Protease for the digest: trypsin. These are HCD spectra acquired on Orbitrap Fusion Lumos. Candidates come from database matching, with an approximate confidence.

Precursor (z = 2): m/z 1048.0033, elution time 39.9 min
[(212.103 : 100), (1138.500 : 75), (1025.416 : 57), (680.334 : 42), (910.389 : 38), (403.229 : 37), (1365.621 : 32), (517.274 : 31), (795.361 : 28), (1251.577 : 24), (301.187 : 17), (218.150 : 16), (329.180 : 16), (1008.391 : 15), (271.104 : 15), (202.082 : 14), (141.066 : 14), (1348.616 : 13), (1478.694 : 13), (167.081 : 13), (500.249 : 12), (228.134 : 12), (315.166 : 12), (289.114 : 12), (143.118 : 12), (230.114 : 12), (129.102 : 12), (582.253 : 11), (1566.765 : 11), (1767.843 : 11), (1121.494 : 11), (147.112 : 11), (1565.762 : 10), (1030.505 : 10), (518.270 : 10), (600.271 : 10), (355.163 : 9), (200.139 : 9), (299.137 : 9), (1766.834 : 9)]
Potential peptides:
* GTAVSNSLNILDDDYNGQAK: secure, 99%
Mods: none | Calculated mass: 2093.9865 Da | Mass error: +2.6 ppm | Intensity explained: 91% | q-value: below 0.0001
Peak labels:
[(212.103 : 100) b3-H2O, (1138.500 : 75) y10, (1025.416 : 57) y9, (680.334 : 42) y6, (910.389 : 38) y8, (403.229 : 37) y4, (1365.621 : 32) y12, (517.274 : 31) y5, (795.361 : 28) y7, (1251.577 : 24) y11, (301.187 : 17) a4, (218.150 : 16) y2, (329.180 : 16) b4, (1008.391 : 15) y9-NH3, (271.104 : 15) internal SNS-H2O, (202.082 : 14) internal SN, (141.066 : 14) b2-H2O, (1348.616 : 13) y12-NH3, (1478.694 : 13) y13, (167.081 : 13) ?, (500.249 : 12) y5-NH3, (228.134 : 12) internal LN, (315.166 : 12) internal NSL, (289.114 : 12) internal SNS, (143.118 : 12) ?, (230.114 : 12) b3, (129.102 : 12) y1-H2O, (582.253 : 11) ?, (1566.765 : 11) y14 M+1, (1767.843 : 11) y16 M+1, (1121.494 : 11) y10-NH3, (147.112 : 11) y1, (1565.762 : 10) y14, (1030.505 : 10) ?, (518.270 : 10) ?, (600.271 : 10) b7-NH3, (355.163 : 9) ?, (200.139 : 9) y2-H2O, (299.137 : 9) ?, (1766.834 : 9) y16]